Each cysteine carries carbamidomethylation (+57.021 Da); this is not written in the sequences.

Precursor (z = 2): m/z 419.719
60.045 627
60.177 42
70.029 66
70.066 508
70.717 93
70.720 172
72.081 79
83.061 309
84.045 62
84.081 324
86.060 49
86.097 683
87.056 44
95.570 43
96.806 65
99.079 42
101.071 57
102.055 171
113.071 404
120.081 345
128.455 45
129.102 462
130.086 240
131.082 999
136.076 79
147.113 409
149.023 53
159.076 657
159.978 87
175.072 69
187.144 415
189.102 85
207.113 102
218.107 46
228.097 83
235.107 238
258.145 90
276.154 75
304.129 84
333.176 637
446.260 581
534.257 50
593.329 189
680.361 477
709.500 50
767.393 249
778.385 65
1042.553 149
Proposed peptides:
  ASSFLGEK (confidence 0.99)
Monoisotopic mass: 837.4232 Da; Matched intensity: 71%; Bond coverage: 7 of 7; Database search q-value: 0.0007; Species: Homo sapiens; Order not shown by the fragments: none
Labelled peaks: y1 = 147.113; y2 = 276.154; y3 = 333.176; y4 = 446.260; y5 = 593.329; y6 = 680.361; y7 = 767.393; b2 = 159.076; y1-18 = 129.102; y1-17 = 130.086; y2-18 = 258.145; b3-18 = 228.097; a2 = 131.082; int. SS = 175.072; int. SF-28 = 207.113; int. SF = 235.107; imm S = 60.045; imm E-18 = 84.045; imm K-17 = 84.081; imm L/I = 86.097; imm E = 102.055; imm F = 120.081

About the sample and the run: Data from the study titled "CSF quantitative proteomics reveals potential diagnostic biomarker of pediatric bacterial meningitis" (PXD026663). Sample from Homo sapiens. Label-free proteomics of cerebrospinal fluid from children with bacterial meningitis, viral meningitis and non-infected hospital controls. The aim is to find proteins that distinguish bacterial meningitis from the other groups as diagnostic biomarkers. Recorded for this sample: material: cerebrospinal fluid. Proteins were proteolysed with trypsin. The mass spectrometer was Q Exactive. These are deconvoluted peaks, so an ion of higher charge, the precursor included, can appear at its 1+ m/z.